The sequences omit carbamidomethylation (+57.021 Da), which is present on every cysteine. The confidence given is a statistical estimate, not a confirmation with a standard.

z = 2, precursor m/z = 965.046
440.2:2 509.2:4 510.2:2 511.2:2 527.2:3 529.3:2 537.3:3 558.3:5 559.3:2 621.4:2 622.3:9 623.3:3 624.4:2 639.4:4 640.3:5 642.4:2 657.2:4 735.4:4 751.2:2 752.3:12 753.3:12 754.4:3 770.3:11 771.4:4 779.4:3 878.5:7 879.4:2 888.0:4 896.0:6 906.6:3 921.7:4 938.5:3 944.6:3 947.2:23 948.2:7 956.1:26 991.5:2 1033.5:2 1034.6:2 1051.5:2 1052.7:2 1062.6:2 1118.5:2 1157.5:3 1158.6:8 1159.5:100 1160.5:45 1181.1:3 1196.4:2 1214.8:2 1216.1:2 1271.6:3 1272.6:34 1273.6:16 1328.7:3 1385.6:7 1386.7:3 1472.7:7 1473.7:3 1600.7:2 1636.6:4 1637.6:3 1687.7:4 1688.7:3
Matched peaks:
1159.5 y11
1160.5 y11 isotope
1272.6 y12
956.1 precursor-H2O++
1273.6 y12 isotope
753.3 b7-NH3
752.3 b7-H2O
770.3 b7
1385.6 y13
878.5 y8
1472.7 y14
640.3 b6-NH3
639.4 b6-H2O
771.4 b7 isotope
1687.7 y16
657.2 b6
779.4 y7
1473.7 y14 isotope
938.5 b9
1386.7 y13 isotope
754.4 b7-NH3 isotope
527.2 b5-NH3
537.3 y5
1688.7 y16 isotope
1051.5 b10
991.5 y9
879.4 y8 isotope
440.2 b4-NH3
1600.7 y15
1033.5 b10-H2O
1052.7 b10 isotope
Candidate: QLSQSLLPAIVELAEDAK(+4)
Confidence: 0.99
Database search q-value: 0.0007; Precursor neutral mass: 1928.077 Da

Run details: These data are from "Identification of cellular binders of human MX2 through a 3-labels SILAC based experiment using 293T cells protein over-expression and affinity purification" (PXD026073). The sample was taken from Homo sapiens. Sample conditions: strain: 293T; material: cell lysate; extract: streptavidin affinity purification. enzyme=trypsin. Analysis was carried out on LTQ Orbitrap Velos. The fragment scans are low resolution (about ±0.5 m/z).